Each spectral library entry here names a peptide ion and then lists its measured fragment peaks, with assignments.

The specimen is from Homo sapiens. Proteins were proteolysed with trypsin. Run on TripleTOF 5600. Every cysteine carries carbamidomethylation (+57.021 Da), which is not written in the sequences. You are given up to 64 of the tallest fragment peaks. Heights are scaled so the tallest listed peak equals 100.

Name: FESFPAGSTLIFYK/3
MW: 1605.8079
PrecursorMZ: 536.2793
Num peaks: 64
86.096 34 immonium L/I
120.078 100 immonium F
136.072 39
147.109 24
186.088 29
187.146 20
207.109 29
226.118 24 internal PAG
245.121 32
249.124 69 a2
261.156 24
262.148 24
277.112 59
277.125 34
295.144 24
310.172 60 y2
314.142 21
346.139 55 b3-H2O
364.149 63 b3
374.170 24
385.202 29
391.183 22
457.239 90 y3
457.266 40
459.224 29
461.221 22
462.219 44
463.236 34
465.220 29
472.277 21
483.235 24
493.196 44
503.236 24
511.219 44 b4
518.608 19
531.299 29
555.162 32
570.296 27
570.339 97 y4
575.301 29
575.333 24
576.312 29
590.304 20
608.280 40 b5
630.345 24
683.420 60 y5
694.391 15
704.347 27
706.312 16
722.356 19
723.373 19
729.397 16
784.464 49 y6
791.390 17
835.466 36
871.481 35 y7
871.517 19
892.519 31
896.420 15
928.513 92 y8
1000.545 19
1037.492 16 b10
1060.596 19
1078.604 29 y10-H2O
Match probability: 0.99

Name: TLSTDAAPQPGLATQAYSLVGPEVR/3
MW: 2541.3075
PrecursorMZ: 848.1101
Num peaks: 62
136.077 19 immonium Y
175.118 23 y1
187.144 94 a2
207.111 28
215.139 65 b2
226.117 59 internal PQ
268.174 20
274.190 42 y2
286.173 19
292.161 18
301.154 23
304.108 17
328.225 19
339.198 21
422.242 19
440.248 19 internal PGLAT
493.275 18 internal PQPGL
500.277 54 y4
508.251 19
511.216 35
540.279 17 y5-NH3
553.265 26
557.288 57
557.315 100
569.283 17
571.274 28 b6-H2O
612.311 18
624.290 17
624.320 19
639.349 34 y6-NH3
642.320 34 b7-H2O
643.295 17
656.373 69 y6
656.399 17
657.394 21
660.321 26 b7
804.415 17
829.435 24 y16 2+
856.484 61 y8
856.518 40
858.484 19
864.468 28
885.442 26 b9
895.479 45
896.496 37
1019.514 24
1019.563 69 y9
1019.598 25
1020.582 17
1039.525 19 b11
1056.485 21
1090.567 57
1090.603 44 y10
1097.552 18
1194.643 22
1195.665 21
1218.643 44 y11
1296.684 46
1297.713 19
1319.677 36 y12
1390.750 23 y13
1480.812 22
Match probability: 0.99

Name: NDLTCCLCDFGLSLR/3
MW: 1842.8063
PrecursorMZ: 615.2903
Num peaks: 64
86.090 25
120.070 17
120.079 9 immonium F
133.035 16
159.081 9
175.113 13
183.101 8
183.145 11
187.071 7
201.117 15
202.074 9
216.082 7
230.059 12
235.098 11
244.092 7
246.121 13
258.138 9
262.088 7
274.125 19
276.074 11
284.131 7
311.128 7
320.129 7
321.070 11
343.151 33
343.175 9
375.226 39
375.247 10
408.224 9
434.158 13
444.209 13 b4
471.280 9
484.242 11 y8 2+
488.318 17 y4
495.239 9
496.223 8
543.321 8
545.326 23
545.350 100 y5
549.174 9
587.238 9
604.263 9
608.291 7
673.270 10
692.405 22 y6
692.430 59
709.217 9
746.282 11
747.263 9
764.283 21 b6
790.436 7
807.432 52 y7
807.460 58
810.259 13
859.365 17
877.354 16 b7
949.456 14 y8-H2O
967.458 21 y8
967.497 40
967.517 25
1031.511 11
1080.562 16 y9
1152.436 19
1240.612 7
Match probability: 0.99

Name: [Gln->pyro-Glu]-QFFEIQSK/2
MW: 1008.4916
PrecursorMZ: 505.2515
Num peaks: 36
86.089 26
120.074 87
136.071 14
197.119 18
231.105 34
234.145 21 y2
277.110 39
299.167 10
334.129 10
344.189 26 y3-H2O
345.172 23 y3-NH3
362.207 34 y3
406.177 39 b3
414.244 10
440.210 17
475.281 39 y4
535.213 17 b4
568.310 13
586.323 17 y5-H2O
604.338 100 y5
620.340 13
630.326 13
651.365 13
694.347 9
715.384 21
750.446 9
751.414 17
822.435 10
838.452 9
841.433 14
862.491 9
907.492 9
931.523 9
1010.460 9
1041.519 13
1060.564 17
Match probability: 0.98

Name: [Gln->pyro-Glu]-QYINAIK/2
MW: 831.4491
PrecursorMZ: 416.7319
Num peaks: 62
86.095 45 immonium L/I
120.077 7
129.098 12
130.084 8 y1-NH3
136.072 12
147.107 16
147.116 16 y1
173.128 16
186.086 9
201.122 15
203.102 22
227.105 10
228.128 10
228.138 9 internal IN
231.097 17
247.107 50 a2
260.196 41 y2
260.213 7
275.104 7 b2
294.186 9
299.167 18
310.212 9
331.234 29 y3
341.139 9
342.208 10
360.194 14 a3
388.180 8 b3
388.203 9
407.259 12
428.243 23 y4-NH3
428.264 16
436.231 10
436.248 8
437.228 10
440.224 9
441.229 9
445.258 30
445.283 100 y4
456.252 10
457.212 11
488.312 14
502.226 8 b4
502.242 8
507.275 27
539.291 8
541.334 18 y5-NH3
558.342 11
558.367 38 y5
563.357 14
573.274 52 b5
573.795 8
601.401 76
604.355 13
612.325 12
630.401 13
631.394 18
631.418 13
635.334 8
712.430 7
730.421 13
730.447 16
806.435 12
Match probability: 0.99